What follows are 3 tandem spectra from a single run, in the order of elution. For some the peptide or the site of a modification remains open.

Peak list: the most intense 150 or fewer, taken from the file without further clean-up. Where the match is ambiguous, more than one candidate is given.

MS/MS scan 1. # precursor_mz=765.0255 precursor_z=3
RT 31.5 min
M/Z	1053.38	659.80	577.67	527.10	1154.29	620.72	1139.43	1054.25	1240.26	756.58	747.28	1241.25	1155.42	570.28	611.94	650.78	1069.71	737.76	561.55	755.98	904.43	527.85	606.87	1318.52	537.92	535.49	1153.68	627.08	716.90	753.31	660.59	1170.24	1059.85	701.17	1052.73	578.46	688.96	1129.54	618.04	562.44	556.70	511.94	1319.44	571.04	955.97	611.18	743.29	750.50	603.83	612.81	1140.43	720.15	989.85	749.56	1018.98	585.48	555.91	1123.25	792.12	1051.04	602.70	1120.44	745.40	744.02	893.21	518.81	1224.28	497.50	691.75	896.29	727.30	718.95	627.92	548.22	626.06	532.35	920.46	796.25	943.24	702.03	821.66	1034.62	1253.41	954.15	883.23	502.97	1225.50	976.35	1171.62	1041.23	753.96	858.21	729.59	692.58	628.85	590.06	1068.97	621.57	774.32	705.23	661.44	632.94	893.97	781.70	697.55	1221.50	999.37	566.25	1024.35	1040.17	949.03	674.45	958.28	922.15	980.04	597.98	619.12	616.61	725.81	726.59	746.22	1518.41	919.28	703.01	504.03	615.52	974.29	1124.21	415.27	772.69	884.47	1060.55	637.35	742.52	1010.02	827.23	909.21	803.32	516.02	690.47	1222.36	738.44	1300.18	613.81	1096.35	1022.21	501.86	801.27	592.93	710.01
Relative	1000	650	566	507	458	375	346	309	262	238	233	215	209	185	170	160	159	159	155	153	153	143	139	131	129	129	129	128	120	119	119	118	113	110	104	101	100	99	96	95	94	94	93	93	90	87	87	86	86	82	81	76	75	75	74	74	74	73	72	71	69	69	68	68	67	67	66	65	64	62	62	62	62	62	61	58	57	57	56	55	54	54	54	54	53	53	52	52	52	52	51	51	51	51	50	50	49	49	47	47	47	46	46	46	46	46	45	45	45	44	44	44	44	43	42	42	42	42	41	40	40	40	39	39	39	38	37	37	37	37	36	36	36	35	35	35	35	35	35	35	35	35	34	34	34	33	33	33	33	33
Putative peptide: AGKEGM[Dioxidation]SVTFVTPNEM[Oxidation]DYLR
Estimated confidence: 0.35
Alternative assignments: something unlisted (confidence 0.65)
Neutral mass: 2292.055 Da
Ions assigned: y8++ = 527.10, y4 = 566.25, b11++ = 570.28, y9++ = 577.67, b12++ = 620.72, y10++ = 627.08, y11++ = 701.17, b9 = 893.21, y8 = 1053.38, y8 13C = 1054.25, b19++ = 1059.85, b11 = 1139.43, b11 13C = 1140.43, y9 = 1154.29, y9 13C = 1155.42, b12 = 1240.26, b12 13C = 1241.25, y10 = 1253.41

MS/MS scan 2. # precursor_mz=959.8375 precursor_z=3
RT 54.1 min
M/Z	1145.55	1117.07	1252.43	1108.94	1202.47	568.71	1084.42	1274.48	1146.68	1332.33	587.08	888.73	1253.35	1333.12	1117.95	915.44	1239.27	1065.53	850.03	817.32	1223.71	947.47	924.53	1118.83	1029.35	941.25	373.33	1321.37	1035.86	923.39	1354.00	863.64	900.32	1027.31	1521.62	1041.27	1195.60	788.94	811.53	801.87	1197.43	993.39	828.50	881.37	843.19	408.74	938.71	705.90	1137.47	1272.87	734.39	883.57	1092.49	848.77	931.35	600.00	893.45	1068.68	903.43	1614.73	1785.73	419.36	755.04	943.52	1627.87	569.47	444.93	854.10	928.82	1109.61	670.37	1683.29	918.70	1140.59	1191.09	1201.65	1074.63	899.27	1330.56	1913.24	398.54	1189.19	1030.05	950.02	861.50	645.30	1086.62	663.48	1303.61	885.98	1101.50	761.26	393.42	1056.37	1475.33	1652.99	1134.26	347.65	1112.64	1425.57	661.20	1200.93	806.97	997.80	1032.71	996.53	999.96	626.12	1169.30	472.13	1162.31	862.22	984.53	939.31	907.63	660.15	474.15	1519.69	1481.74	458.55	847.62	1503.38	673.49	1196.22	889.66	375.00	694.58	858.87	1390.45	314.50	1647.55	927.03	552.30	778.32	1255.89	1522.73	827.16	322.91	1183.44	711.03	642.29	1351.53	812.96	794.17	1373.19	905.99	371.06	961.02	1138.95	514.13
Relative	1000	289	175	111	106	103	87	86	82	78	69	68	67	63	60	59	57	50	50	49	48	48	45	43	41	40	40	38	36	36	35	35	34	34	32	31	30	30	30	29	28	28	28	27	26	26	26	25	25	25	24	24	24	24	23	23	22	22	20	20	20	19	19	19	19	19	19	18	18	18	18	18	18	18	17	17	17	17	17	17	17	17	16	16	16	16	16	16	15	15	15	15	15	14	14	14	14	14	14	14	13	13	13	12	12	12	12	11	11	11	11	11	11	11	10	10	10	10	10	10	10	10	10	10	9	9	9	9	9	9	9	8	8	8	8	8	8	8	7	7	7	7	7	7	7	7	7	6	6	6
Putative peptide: IVC[Carbamidomethyl]TIGPASESVETLVKLMNAGM[Oxidation]NVAR as its M+1 isotope
Estimated confidence: 0.98
Alternative assignments: -
Molecular formula: C121H210N34O40S3
Calculated monoisotopic mass: 2875.4606 Da
Cleavages seen: 7 of 26
Protein's organism: Trichococcus patagoniensis
Neutral mass: 2876.491 Da (M+1 peak)
Ions assigned: b3 = 373.33, y7 = 734.39, y23+++ = 801.87, y20++ = 1068.68, y10 = 1092.49, y21-NH3++ = 1108.94, y21++ = 1117.07, y22++ = 1145.55, y23++ or y11-H2O = 1202.47, y24++ = 1252.43

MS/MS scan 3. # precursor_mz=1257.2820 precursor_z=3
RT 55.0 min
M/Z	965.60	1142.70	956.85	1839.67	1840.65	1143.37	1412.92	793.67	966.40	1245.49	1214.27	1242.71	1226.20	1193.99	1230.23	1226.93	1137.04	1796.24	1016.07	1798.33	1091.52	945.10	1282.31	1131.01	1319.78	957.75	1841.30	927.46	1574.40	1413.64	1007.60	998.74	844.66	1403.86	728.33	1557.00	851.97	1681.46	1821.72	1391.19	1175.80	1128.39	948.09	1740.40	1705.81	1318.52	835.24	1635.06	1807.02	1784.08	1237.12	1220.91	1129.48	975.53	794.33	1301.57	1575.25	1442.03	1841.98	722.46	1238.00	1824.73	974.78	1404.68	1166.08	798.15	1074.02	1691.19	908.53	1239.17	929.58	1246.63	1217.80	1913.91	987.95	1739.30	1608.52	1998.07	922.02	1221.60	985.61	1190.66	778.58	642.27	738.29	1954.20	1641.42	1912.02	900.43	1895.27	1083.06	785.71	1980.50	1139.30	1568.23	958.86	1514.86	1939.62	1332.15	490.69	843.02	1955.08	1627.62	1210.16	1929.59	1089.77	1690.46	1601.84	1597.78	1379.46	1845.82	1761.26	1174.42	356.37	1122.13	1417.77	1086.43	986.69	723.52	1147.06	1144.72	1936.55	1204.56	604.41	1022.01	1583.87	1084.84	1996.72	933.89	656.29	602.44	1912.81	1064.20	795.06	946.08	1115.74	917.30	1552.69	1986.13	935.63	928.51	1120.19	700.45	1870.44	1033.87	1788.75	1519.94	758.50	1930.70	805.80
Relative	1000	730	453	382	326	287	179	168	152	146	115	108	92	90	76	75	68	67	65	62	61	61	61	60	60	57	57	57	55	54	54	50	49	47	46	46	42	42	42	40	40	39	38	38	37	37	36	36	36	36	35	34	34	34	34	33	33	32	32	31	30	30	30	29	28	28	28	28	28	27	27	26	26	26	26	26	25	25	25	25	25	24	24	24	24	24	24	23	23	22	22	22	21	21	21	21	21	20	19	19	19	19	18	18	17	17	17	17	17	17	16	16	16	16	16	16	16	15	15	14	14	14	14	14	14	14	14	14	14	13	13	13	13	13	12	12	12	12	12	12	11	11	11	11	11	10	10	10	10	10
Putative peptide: EVDGVRC[Carbamidomethyl]EPFERVQ[Deamidated]IDTPEEYMGSVIETISQR
Estimated confidence: 0.35
Alternative assignments: EVDGVRC[Carbamidomethyl]EPFERVQIDTPEEYMGSVIETISQR as its M+1 isotope (confidence 0.25); something unlisted (confidence 0.40)
Deamidation and a 13C precursor both add about 1 Da.
Neutral mass: 3768.824 Da
Ions assigned under the best match: b7-H2O = 798.15, b8 = 945.10, b8 13C = 946.08, b16-H2O++ = 956.85, b16++ = 965.60, y29+++ = 1142.70, b20++ = 1193.99, y31+++ = 1214.27, y21++ = 1226.20, b11 = 1318.52, b24++ or y24++ = 1412.92, y14 = 1641.42, y16 = 1839.67, y16 13C = 1840.65

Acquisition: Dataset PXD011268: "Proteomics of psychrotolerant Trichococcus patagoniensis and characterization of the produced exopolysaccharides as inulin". Sample: Trichococcus patagoniensis. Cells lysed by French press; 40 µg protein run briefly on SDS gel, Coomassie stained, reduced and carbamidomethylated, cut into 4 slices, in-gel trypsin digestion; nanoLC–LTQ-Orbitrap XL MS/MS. Conditions of this sample: strain: DSM 18806T; material: cells; treatment: growth at 0 °C; extract: French press lysate, in-gel tryptic digest; fraction: gel slice b. Enzyme: trypsin. Dissociation method: CID. Fragments were measured at unit resolution, so match them within 0.5 m/z.